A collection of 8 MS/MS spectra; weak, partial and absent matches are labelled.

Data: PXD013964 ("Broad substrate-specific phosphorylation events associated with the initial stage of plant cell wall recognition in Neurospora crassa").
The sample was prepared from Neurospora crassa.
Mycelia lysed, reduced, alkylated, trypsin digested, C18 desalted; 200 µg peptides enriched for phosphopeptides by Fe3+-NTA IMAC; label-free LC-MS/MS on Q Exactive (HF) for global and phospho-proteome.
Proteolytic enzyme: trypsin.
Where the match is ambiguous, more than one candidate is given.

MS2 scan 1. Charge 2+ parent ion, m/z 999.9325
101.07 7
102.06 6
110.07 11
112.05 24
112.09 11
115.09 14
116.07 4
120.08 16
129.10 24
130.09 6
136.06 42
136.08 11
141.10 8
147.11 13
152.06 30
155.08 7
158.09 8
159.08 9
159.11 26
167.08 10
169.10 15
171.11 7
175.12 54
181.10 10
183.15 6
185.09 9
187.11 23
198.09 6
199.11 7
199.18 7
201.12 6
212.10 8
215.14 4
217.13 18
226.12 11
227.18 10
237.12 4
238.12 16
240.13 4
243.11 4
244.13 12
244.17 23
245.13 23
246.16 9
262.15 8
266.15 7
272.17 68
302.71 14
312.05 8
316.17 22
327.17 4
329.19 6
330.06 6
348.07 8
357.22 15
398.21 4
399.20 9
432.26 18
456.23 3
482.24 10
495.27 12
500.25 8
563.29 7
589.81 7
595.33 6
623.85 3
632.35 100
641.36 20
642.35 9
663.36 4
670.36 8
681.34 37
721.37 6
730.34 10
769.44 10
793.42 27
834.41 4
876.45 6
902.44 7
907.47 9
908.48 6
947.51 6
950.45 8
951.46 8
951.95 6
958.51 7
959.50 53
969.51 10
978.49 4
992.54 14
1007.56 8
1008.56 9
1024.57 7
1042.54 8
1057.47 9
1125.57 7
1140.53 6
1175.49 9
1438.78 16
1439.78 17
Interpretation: SVGTPFATT(ph)PS(ph)PTYSVAR - 85%; or SVGTPFAT(ph)TPS(ph)PTYSVAR - 5%; or SVGT(ph)PFATTPS(ph)PTYSVAR - 5%
Formula: C82H129N21O33P2 | Calculated mass: 1997.8537 Da | Error: -1.6 ppm
Ions assigned, taking the likeliest candidate:
175.12: y1
246.16: y2
432.26: y4
595.33: y5
793.42: y7
1057.47: y9
187.11: b2
244.13: b3
158.09: y1-NH3
959.50: y9-H3PO4
1140.53: y10-H3PO4
730.34: y13-H3PO4++
169.10: b2-H2O
226.12: b3-H2O
327.17: b4-H2O
159.11: a2
316.17: int. PFA
112.09: imm. R-NH3
120.08: imm. F
136.08: imm. Y

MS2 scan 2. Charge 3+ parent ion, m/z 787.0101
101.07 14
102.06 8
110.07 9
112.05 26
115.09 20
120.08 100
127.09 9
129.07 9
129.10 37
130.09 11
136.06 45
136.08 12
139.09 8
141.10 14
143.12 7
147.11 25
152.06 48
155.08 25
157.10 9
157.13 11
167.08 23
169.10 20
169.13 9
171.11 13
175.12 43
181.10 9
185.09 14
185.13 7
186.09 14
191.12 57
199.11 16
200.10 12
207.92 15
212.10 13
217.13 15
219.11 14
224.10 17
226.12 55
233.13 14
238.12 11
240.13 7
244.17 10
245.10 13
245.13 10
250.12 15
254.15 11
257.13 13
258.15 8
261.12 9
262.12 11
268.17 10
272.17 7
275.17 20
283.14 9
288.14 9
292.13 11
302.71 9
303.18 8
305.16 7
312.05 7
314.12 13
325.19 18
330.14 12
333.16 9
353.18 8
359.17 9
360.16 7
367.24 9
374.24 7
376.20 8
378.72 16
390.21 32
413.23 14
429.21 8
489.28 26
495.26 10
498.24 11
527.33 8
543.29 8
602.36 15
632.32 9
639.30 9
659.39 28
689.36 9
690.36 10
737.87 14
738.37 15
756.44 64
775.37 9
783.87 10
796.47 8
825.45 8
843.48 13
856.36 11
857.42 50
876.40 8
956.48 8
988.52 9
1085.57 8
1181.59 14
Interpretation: AIS(ph)PM(ox)PSPANGGPYS(ph)PGLVSQR - 60%; or AISPM(ox)PS(ph)PANGGPYS(ph)PGLVSQR - 30%; or AIS(ph)PM(ox)PS(ph)PANGGPYSPGLVSQR - 5%
Ions assigned, taking the likeliest candidate:
175.12: y1
303.18: y2
390.21: y3
489.28: y4
602.36: y5
659.39: y6
756.44: y7
378.72: y7++
185.13: b2
413.23: y8-H3PO4++
988.52: y9-H3PO4
1085.57: y10-H3PO4
543.29: y10-H3PO4++
254.15: b3-H3PO4
498.24: b5-H3PO4
157.13: a2
212.10: int. GGP
268.17: int. PGL
283.14: int. PAN
353.18: int. PSPA
367.24: int. PGLV
101.07: imm. Q
136.08: imm. Y

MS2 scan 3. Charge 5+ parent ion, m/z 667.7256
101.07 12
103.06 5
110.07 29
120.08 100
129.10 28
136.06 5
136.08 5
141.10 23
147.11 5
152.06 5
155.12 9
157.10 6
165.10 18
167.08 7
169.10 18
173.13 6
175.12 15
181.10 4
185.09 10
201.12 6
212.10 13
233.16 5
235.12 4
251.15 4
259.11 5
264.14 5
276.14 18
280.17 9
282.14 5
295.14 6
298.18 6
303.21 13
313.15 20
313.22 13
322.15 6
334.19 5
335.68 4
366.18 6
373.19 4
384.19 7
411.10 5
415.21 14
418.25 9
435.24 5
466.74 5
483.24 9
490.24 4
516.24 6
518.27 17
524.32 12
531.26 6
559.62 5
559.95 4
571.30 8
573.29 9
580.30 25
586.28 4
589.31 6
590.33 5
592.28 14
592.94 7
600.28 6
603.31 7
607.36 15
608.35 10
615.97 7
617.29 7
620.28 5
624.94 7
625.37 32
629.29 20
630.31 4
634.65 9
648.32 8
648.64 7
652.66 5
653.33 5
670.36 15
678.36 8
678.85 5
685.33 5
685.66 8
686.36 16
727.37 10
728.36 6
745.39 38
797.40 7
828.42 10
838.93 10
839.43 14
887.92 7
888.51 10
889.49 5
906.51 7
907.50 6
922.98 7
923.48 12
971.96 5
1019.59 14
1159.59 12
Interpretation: KLAPNTPPSLFQPAPSHIT(ph)PPHT(ph)PTEDRK - 80%; or KLAPNTPPSLFQPAPS(ph)HITPPHT(ph)PTEDRK - 15%
Ions assigned, taking the likeliest candidate:
147.11: y1
303.21: y2
418.25: y3
745.39: y6
373.19: y6++
629.29: y10++
624.94: y15+++
313.22: b3
524.32: b5
625.37: b6
906.51: b9
1019.59: b10
129.10: y1-H2O
727.37: y6-H2O
728.36: y6-NH3
828.42: y7-H3PO4
483.24: y8-H3PO4++
1159.59: y10-H3PO4
580.30: y10-H3PO4++
620.28: y10-H2O++
887.92: y15-H3PO4++
971.96: y17-H3PO4++
607.36: b6-H2O
888.51: b9-H2O
889.49: b9-NH3
141.10: int. AP-CO
157.10: int. PS-CO
167.08: int. PS-H2O
169.10: int. AP
173.13: int. SL-CO
185.09: int. PS
201.12: int. SL
212.10: int. PN
235.12: int. PH
251.15: int. HI
264.14: int. PPS-H2O
276.14: int. FQ
280.17: int. PSL-H2O
282.14: int. PPS
295.14: int. PNT-H2O
298.18: int. PSL
313.15: int. PNT
322.15: int. PSH
384.19: int. APNT
435.24: int. PSHI
490.24: int. PAPSH
670.36: int. PPSLFQ
101.07: imm. Q
110.07: imm. H
120.08: imm. F

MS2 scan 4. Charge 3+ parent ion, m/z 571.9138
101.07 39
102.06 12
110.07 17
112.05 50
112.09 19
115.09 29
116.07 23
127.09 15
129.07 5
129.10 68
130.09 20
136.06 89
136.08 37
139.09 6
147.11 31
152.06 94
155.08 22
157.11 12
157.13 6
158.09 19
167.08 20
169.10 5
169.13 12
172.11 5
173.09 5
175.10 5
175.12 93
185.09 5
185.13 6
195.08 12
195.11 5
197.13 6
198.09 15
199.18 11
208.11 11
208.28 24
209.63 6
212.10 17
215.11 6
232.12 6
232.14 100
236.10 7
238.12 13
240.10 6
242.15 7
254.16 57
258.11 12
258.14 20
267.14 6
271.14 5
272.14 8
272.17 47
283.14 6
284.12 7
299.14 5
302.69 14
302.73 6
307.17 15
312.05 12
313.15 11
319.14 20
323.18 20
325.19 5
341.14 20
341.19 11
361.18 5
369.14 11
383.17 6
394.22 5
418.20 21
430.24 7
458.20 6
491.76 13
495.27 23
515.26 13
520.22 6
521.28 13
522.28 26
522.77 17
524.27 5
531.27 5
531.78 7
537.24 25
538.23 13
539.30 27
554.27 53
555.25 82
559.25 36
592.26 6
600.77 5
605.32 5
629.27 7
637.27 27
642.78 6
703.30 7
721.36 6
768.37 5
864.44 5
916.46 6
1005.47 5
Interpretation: AAQEQVSS(ph)PVPTS(ph)PR - 50%; or AAQEQVS(ph)SPVPTS(ph)PR - 35%; or something else - 15%
Ions assigned, taking the likeliest candidate:
175.12: y1
272.17: y2
637.27: y5
319.14: y5++
271.14: b3
157.11: y1-H2O
158.09: y1-NH3
254.16: y2-H2O
341.19: y3-H3PO4
539.30: y5-H3PO4
115.09: a2
101.07: imm. Q
102.06: imm. E
112.09: imm. R-NH3

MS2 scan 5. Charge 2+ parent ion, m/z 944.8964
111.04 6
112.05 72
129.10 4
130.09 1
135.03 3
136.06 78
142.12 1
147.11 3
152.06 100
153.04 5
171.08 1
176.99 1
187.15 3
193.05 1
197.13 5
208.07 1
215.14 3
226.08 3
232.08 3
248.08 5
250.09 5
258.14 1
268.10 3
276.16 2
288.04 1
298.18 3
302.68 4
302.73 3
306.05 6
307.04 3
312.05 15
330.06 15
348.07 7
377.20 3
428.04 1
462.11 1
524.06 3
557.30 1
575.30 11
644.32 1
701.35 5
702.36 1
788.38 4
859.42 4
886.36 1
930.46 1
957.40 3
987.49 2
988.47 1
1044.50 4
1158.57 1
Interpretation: LTTSDDNGGAASGS(ph)PTTEK - 98%
Formula: C71H118N21O37P | Calculated mass: 1887.7735 Da | Error: +2.5 ppm
Ions assigned:
147.11: y1
276.16: y2
377.20: y3
575.30: y5
886.36: y8
957.40: y9
215.14: b2
129.10: y1-H2O
130.09: y1-NH3
258.14: y2-H2O
557.30: y5-H2O
644.32: y6-H3PO4
701.35: y7-H3PO4
788.38: y8-H3PO4
859.42: y9-H3PO4
930.46: y10-H3PO4
987.49: y11-H3PO4
1044.50: y12-H3PO4
197.13: b2-H2O
298.18: b3-H2O
187.15: a2

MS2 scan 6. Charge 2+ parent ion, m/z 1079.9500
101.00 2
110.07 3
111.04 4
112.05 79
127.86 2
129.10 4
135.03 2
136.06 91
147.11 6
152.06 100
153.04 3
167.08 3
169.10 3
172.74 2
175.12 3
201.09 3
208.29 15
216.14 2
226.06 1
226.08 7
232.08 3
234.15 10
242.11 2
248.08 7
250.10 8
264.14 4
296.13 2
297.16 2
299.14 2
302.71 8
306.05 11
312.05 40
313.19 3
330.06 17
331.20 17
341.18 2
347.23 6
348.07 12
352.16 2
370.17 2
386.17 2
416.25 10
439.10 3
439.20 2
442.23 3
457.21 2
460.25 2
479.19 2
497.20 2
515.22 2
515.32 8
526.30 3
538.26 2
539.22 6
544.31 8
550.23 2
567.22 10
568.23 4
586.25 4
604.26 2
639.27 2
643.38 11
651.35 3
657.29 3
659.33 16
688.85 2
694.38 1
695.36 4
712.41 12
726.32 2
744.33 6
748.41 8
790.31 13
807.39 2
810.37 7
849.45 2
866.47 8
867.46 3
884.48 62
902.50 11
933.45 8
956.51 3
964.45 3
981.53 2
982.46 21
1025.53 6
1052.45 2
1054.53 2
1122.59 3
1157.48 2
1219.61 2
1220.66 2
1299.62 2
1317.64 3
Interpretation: AESSASAAS(ph)PPS(ph)PTVAQEPSK - 65%; or AESS(ph)ASAASPPS(ph)PTVAQEPSK - 10%; or AES(ph)SASAASPPS(ph)PTVAQEPSK - 10%; or something else - 15%
Ions assigned, taking the likeliest candidate:
147.11: y1
234.15: y2
331.20: y3
460.25: y4
659.33: y6
956.51: y9
201.09: b2
604.26: b7
129.10: y1-H2O
216.14: y2-H2O
313.19: y3-H2O
442.23: y4-H2O
1025.53: y10-H3PO4
1122.59: y11-H3PO4
1219.61: y12-H3PO4
1299.62: y12-H2O
586.25: b7-H2O
657.29: b8-H2O
744.33: b9-H3PO4

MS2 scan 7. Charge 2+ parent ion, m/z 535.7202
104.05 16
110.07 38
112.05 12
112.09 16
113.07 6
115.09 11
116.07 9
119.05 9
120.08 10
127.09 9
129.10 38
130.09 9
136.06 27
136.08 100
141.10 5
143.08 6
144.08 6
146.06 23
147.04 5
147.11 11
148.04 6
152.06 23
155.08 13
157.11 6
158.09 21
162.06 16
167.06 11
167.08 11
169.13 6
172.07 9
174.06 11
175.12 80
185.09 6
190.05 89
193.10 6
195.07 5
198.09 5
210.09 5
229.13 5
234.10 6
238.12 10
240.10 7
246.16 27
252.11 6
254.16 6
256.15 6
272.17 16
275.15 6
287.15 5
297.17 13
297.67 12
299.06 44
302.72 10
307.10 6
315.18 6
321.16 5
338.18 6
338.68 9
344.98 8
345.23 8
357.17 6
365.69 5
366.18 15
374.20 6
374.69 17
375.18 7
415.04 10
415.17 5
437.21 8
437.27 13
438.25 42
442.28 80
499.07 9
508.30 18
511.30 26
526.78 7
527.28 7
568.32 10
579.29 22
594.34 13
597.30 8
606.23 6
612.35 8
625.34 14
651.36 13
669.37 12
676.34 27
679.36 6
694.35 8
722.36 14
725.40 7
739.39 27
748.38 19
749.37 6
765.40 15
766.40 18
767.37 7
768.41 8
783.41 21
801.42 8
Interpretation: (ac)-M(ox)NGTS(ph)PVAR - 98%
Formula: C39H68N13O18PS | Calculated mass: 1069.4264 Da | Error: -0.5 ppm
Ions assigned:
175.12: y1
246.16: y2
345.23: y3
442.28: y4
190.05: b1
157.11: y1-H2O
158.09: y1-NH3
229.13: y2-NH3
511.30: y5-H3PO4
256.15: y5-H3PO4++
612.35: y6-H3PO4
669.37: y7-H3PO4
783.41: y8-H3PO4
240.10: b2-CH4SO
162.06: a1
104.05: imm. M
112.09: imm. R-NH3

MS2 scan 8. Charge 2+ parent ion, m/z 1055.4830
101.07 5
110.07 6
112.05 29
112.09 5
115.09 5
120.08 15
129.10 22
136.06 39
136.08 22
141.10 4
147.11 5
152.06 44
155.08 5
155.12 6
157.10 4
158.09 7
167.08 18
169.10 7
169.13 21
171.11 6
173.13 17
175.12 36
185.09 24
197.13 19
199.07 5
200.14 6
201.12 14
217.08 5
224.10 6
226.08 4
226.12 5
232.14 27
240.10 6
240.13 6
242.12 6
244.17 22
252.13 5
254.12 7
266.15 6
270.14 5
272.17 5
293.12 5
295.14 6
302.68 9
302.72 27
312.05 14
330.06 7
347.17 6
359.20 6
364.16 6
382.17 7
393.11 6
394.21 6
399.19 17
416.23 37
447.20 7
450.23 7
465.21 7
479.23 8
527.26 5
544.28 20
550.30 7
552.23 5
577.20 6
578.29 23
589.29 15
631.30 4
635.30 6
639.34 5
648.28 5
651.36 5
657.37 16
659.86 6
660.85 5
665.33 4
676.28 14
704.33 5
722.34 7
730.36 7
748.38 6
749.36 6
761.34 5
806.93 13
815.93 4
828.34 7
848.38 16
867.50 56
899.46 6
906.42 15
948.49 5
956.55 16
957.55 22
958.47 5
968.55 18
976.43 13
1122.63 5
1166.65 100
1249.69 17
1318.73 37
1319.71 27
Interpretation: VPS(ph)PSGAST(ph)PTTPLLQGPSR - 80%; or VPSPS(ph)GAST(ph)PTTPLLQGPSR - 15%
Ions assigned, taking the likeliest candidate:
175.12: y1
359.20: y3
416.23: y4
544.28: y5
657.37: y6
867.50: y8
968.55: y9
1166.65: y11
197.13: b2
676.28: b7
158.09: y1-NH3
527.26: y5-NH3
1249.69: y12-H3PO4
266.15: b3-H3PO4
450.23: b5-H3PO4
578.29: b7-H3PO4
665.33: b8-H3PO4
169.13: a2
648.28: a7
224.10: int. PSG-H2O
242.12: int. PSG
577.20: int. PS(ph)PSGA
101.07: imm. Q
112.09: imm. R-NH3